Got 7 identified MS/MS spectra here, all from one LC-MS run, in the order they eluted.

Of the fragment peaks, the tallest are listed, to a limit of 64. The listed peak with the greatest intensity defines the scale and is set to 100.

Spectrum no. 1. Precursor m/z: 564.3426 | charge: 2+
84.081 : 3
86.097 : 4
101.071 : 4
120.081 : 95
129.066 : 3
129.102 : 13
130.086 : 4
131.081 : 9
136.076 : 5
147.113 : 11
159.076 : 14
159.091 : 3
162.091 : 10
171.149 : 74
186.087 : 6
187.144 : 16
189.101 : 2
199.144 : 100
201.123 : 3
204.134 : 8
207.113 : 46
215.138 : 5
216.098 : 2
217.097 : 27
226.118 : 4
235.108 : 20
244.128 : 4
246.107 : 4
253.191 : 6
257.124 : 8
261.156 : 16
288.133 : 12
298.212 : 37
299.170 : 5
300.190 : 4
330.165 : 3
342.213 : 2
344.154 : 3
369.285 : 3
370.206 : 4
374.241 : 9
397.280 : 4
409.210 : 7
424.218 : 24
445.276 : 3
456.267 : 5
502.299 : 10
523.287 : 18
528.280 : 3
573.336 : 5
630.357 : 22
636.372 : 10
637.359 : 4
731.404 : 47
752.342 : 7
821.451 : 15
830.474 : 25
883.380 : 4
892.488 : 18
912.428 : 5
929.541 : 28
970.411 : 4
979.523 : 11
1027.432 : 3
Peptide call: VVVVTGAGAGLGK
Reliability: 0.95
Formula: C50H90N14O15 | Bonds covered: 10 of 12 | Taxon: Psylliodes chrysocephalus | Order taken from the database: G10-L11
Fragment ions:
* 147.113 = y1
* 204.134 = y2
* 374.241 = y4
* 445.276 = y5
* 502.299 = y6
* 573.336 = y7
* 630.357 = y8
* 731.404 = y9
* 830.474 = y10
* 929.541 = y11
* 199.144 = b2
* 298.212 = b3
* 397.280 = b4
* 129.102 = y1-18
* 130.086 = y1-17
* 300.190 = y3-17
* 456.267 = y11-18^2
* 171.149 = a2
* 369.285 = a4
* 101.071 = int. GA-28
* 129.066 = int. GA
* 131.081 = int. TG-28
* 159.076 = int. TG
* 186.087 = int. GAG
* 201.123 = int. VT
* 257.124 = int. GAGA
* 299.170 = int. GAGL
* 84.081 = immonium K-17
* 86.097 = immonium L/I
Probable second peptide in the scan: FSAGQIVYNK, charge 2, m/z 563.80; its peaks: b2 235.108, y2 261.156, y3 424.218, y4 523.287, y5 636.372, y7 821.451, y8 892.488, y9 979.523

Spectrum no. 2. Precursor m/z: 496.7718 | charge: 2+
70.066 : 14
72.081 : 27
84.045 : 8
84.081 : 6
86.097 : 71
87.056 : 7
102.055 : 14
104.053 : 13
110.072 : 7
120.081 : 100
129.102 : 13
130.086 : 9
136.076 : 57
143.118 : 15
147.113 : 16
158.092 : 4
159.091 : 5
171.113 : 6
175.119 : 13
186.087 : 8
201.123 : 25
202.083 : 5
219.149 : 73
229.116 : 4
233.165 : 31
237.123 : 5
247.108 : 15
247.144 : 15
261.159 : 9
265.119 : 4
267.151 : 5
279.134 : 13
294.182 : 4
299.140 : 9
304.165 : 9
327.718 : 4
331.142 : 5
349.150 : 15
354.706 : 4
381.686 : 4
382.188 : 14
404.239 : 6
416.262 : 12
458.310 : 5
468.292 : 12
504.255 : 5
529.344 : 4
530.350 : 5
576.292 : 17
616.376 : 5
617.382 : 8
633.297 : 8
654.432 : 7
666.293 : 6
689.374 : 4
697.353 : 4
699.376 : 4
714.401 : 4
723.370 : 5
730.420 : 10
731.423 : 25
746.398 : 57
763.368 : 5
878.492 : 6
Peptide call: FVGIC(+57.02)IQR
Reliability: 0.99
Formula: C44H73N13O11S | Bonds covered: 5 of 7 | Taxon: Psylliodes chrysocephalus | Order taken from the database: F1-V2, I6-Q7
Fragment ions:
* 175.119 = y1
* 416.262 = y3
* 576.292 = y4
* 689.374 = y5
* 746.398 = y6
* 247.144 = b2
* 304.165 = b3
* 158.092 = y1-17
* 219.149 = a2
* 143.118 = int. GI-28
* 171.113 = int. GI
* 331.142 = int. GIC(+57.02)
* 72.081 = immonium V
* 84.045 = immonium Q-17
* 86.097 = immonium L/I
* 120.081 = immonium F

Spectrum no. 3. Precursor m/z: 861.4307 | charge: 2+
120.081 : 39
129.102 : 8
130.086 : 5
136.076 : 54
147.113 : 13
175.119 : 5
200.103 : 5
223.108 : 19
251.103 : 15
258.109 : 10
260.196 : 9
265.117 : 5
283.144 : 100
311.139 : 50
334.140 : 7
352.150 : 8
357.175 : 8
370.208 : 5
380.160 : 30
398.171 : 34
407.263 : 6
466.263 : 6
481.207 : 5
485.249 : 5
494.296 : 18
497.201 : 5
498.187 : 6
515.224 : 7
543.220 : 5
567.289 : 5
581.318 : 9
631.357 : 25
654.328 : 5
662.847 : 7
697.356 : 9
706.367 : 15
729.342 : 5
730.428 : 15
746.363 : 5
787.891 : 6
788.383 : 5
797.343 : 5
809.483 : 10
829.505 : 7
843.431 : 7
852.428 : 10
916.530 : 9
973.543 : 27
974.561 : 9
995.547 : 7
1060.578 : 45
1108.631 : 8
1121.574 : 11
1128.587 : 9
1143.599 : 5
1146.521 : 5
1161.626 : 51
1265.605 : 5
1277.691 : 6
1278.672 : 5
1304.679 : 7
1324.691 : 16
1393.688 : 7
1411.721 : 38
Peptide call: FYSYTSGSVVHSFLK
Reliability: 0.99
Formula: C82H116N18O23 | Bonds covered: 14 of 14 | Taxon: Psylliodes chrysocephalus | Order taken from the database: none
Fragment ions:
* 147.113 = y1
* 260.196 = y2
* 407.263 = y3
* 494.296 = y4
* 631.357 = y5
* 730.428 = y6
* 829.505 = y7
* 916.530 = y8
* 973.543 = y9
* 1060.578 = y10
* 1161.626 = y11
* 581.318 = y11^2
* 1324.691 = y12
* 662.847 = y12^2
* 1411.721 = y13
* 706.367 = y13^2
* 787.891 = y14^2
* 311.139 = b2
* 398.171 = b3
* 788.383 = b14^2
* 129.102 = y1-18
* 130.086 = y1-17
* 1143.599 = y11-18
* 654.328 = y12-17^2
* 1393.688 = y13-18
* 697.356 = y13-18^2
* 380.160 = b3-18
* 543.220 = b4-18
* 283.144 = a2
* 852.428 = parent-18^2
* 223.108 = int. YS-28
* 251.103 = int. YS
* 265.117 = int. YT
* 334.140 = int. SYT-18
* 352.150 = int. SYT
* 485.249 = int. HSFL
* 120.081 = immonium F
* 136.076 = immonium Y

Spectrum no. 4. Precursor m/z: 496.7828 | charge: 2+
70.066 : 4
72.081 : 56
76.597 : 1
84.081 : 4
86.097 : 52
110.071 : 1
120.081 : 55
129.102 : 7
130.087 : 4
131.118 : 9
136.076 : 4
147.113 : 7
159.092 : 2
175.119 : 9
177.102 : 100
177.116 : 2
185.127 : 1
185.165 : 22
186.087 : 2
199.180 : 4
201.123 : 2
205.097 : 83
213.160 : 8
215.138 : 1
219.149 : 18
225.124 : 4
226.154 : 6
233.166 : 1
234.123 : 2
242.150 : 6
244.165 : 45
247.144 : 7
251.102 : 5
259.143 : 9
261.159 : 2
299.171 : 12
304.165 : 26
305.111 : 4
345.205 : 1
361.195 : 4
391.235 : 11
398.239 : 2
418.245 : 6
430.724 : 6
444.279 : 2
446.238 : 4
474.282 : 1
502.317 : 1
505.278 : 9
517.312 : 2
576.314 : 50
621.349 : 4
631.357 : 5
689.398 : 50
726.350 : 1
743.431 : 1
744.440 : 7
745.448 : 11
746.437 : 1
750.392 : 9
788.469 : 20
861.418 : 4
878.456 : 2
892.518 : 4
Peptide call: GFVIANFPK
Reliability: 0.99
Formula: C49H73N11O11 | Bonds covered: 7 of 8 | Taxon: Psylliodes chrysocephalus | Order taken from the database: G1-F2
Fragment ions:
* 147.113 = y1
* 244.165 = y2
* 391.235 = y3
* 505.278 = y4
* 576.314 = y5
* 689.398 = y6
* 345.205 = y6^2
* 788.469 = y7
* 205.097 = b2
* 304.165 = b3
* 129.102 = y1-18
* 130.087 = y1-17
* 226.154 = y2-18
* 177.102 = a2
* 185.127 = int. IA
* 185.165 = int. VI-28
* 186.087 = int. AN
* 213.160 = int. VI
* 219.149 = int. FV-28
* 247.144 = int. FV
* 299.171 = int. IAN
* 398.239 = int. VIAN
* 446.238 = int. IANF
* 70.066 = immonium P
* 72.081 = immonium V
* 84.081 = immonium K-17
* 86.097 = immonium L/I
* 120.081 = immonium F

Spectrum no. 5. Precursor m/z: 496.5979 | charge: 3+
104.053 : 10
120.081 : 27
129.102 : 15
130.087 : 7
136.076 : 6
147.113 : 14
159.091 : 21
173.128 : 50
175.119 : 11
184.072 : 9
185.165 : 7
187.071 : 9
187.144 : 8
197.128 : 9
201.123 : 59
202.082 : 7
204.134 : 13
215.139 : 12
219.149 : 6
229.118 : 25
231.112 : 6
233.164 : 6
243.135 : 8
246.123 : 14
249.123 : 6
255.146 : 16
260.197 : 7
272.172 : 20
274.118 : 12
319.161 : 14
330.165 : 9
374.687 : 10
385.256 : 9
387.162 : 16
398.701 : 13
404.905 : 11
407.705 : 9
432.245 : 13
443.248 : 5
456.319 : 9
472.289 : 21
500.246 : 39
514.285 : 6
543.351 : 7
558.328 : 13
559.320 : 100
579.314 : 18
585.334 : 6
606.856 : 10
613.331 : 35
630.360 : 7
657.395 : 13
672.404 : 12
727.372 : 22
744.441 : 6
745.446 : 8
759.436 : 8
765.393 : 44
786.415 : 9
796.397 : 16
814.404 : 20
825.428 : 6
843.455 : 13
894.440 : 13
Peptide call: SIELAMGENSPVLK
Reliability: 0.99
Formula: C64H110N16O22S | Bonds covered: 10 of 13 | Taxon: Psylliodes chrysocephalus | Order taken from the database: S1-I2, G7-E8, P11-V12
Fragment ions:
* 147.113 = y1
* 260.197 = y2
* 456.319 = y4
* 543.351 = y5
* 657.395 = y6
* 843.455 = y8
* 201.123 = b2
* 330.165 = b3
* 443.248 = b4
* 514.285 = b5
* 129.102 = y1-18
* 130.087 = y1-17
* 173.128 = a2
* 104.053 = immonium M
Probable second peptide in the scan: RDDLLNSLSSIPR, charge 3, m/z 495.94; its peaks: y1 175.119, y2 272.172, y3 385.256, b3 387.162, y4 472.289, b4 500.246, y5 559.320, b5 613.331, y6 672.404, b6 727.372, y7 759.436, b7 814.404

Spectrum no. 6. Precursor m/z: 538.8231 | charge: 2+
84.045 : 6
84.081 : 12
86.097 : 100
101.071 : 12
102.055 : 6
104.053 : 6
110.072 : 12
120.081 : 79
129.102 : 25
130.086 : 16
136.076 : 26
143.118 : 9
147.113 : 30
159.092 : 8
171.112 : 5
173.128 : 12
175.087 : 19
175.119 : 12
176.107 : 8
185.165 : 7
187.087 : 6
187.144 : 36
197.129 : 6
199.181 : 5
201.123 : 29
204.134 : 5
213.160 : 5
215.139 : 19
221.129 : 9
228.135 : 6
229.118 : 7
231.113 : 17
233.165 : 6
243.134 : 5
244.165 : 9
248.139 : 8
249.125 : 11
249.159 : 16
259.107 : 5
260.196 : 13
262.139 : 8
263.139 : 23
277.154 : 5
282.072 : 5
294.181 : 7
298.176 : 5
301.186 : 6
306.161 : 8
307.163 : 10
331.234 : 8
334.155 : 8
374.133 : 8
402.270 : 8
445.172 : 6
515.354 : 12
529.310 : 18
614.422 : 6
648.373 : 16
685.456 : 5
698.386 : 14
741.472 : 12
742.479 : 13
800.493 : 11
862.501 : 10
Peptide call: TLTLPTGVFK
Reliability: 0.90
Formula: C51H85N11O14 | Bonds covered: 4 of 9 | Taxon: Psylliodes chrysocephalus | Order taken from the database: T1-L2, T3-L4, P5-V8
Fragment ions:
* 147.113 = y1
* 294.181 = y2
* 648.373 = y6
* 862.501 = y8
* 215.139 = b2
* 129.102 = y1-18
* 130.086 = y1-17
* 277.154 = y2-17
* 197.129 = b2-18
* 298.176 = b3-18
* 187.144 = a2
* 84.081 = immonium K-17
* 86.097 = immonium L/I
* 120.081 = immonium F

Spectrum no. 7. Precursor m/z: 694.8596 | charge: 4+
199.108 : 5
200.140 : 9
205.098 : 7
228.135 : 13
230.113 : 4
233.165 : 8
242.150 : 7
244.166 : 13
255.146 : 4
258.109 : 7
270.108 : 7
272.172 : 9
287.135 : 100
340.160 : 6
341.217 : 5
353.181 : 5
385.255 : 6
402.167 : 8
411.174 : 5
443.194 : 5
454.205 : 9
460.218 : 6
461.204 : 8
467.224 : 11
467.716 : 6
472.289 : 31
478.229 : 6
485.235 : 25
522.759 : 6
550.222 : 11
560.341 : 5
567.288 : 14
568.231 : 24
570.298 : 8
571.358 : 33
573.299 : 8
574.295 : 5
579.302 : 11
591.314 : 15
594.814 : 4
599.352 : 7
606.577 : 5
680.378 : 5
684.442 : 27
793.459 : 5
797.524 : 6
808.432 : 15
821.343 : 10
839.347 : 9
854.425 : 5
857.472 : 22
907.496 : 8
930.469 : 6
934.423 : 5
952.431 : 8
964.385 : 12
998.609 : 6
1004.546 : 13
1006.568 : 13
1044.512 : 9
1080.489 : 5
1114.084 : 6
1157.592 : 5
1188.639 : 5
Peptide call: HDDSLPSSIQEQLQEANSLLVSLPR
Reliability: 0.90
Formula: C118H194N34O43 | Bonds covered: 11 of 24 | Taxon: Psylliodes chrysocephalus | Order taken from the database: H1-L5, P6-S8, E11-A16, N17-S18, P24-R25
Fragment ions:
* 272.172 = y2
* 385.255 = y3
* 472.289 = y4
* 571.358 = y5
* 684.442 = y6
* 797.524 = y7
* 998.609 = y9
* 568.231 = b5
* 839.347 = b8
* 952.431 = b9
* 1080.489 = b10
* 255.146 = y2-17
* 228.135 = y4-17^2
* 1004.546 = y18-17^2
* 550.222 = b5-18
* 821.343 = b8-18
* 411.174 = b8-18^2
* 934.423 = b9-18
* 467.716 = b9-18^2

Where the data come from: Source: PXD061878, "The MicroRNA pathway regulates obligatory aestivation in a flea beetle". The specimen is from Psylliodes chrysocephalus. Conditions of this sample: material: whole body, adult females (pool of 4). Enzyme used for proteolysis: trypsin. Fragmentation: HCD; instrument: Q Exactive.